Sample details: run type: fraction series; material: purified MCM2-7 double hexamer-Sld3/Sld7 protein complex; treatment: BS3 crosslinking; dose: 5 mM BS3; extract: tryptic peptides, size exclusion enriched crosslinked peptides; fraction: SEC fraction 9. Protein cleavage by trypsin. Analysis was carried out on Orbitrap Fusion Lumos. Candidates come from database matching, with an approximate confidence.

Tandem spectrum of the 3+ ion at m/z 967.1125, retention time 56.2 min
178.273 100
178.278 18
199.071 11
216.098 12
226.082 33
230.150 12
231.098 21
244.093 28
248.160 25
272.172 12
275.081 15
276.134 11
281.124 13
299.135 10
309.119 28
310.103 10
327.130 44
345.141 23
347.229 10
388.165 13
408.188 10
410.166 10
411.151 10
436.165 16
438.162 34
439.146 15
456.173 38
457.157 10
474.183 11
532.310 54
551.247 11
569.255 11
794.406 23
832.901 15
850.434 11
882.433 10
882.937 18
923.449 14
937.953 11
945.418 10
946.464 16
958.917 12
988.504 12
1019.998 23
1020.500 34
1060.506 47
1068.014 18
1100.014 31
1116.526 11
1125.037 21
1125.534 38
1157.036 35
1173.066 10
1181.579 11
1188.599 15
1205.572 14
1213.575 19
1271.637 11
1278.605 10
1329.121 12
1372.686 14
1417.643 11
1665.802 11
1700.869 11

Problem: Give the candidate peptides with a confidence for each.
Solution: ENTELNC[Carbamidomethyl]FQVDLTM[Oxidation]KHEFDGQVTK - confident

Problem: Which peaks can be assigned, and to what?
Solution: 216.098 a2 | 226.082 b2-H2O | 230.150 y2-H2O | 231.098 TE internal | 244.093 b2 | 248.160 y2 | 275.081 NC[Carbamidomethyl] internal | 276.134 FQ internal | 327.130 b3-H2O | 345.141 b3 | 347.229 y3 | 388.165 LNC[Carbamidomethyl] internal | 436.165 C[Carbamidomethyl]FQ internal | 456.173 b4-H2O | 457.157 b4-NH3 | 474.183 b4 | 532.310 y5 | 569.255 b5-H2O | 794.406 y7 | 832.901 y14++ | 850.434 y15-CH4SO++ | 882.433 y15++ | 882.937 y15++ isotope | 923.449 y8 | 937.953 y16-NH3++ | 946.464 y16++ | 1019.998 y17++ | 1020.500 y17++ isotope | 1060.506 y9 | 1068.014 y18-CH4SO++ | 1100.014 y18++ | 1125.037 y19-CH4SO++ | 1125.534 y19-CH4SO++ isotope | 1157.036 y19++ | 1181.579 y20-CH4SO++ | 1188.599 y10 | 1213.575 y20++ | 1271.637 y11-CH4SO | 1372.686 y12-CH4SO